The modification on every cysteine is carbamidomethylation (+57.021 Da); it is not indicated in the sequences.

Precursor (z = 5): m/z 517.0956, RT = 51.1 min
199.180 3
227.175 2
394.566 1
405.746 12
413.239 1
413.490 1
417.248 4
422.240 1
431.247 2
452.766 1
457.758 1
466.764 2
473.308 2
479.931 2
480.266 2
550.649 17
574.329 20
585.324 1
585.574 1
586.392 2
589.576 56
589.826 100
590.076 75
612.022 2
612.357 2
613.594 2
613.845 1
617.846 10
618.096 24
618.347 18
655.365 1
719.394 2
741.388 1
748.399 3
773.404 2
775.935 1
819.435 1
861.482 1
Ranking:
1) ILSRYDIAVIQEVRDSHLVAVGK | 0.90
Calculated mass: 2580.4388 Da
Fragment ions: 473.308 y5 | 586.392 y6 +L | 405.746 y8++ +SH | 655.365 y12++ | 719.394 y13++ +Q | 479.931 y13+++ | 775.935 y14++ +I | 550.649 y15+++ +V | 574.329 y16+++ +A | 612.022 y17+++ +I | 227.175 b2 +IL | 748.399 b6 | 861.482 b7 +I | 431.247 b7++ | 466.764 b8++ +A | 422.240 b7-H2O++ | 457.758 b8-H2O++ | 199.180 a2 | 480.266 y13+++ M+1 | 612.357 y17+++ M+1

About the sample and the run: Biological source: Mus musculus. The enzyme used for digestion was trypsin. Acquired on LTQ Orbitrap with CID.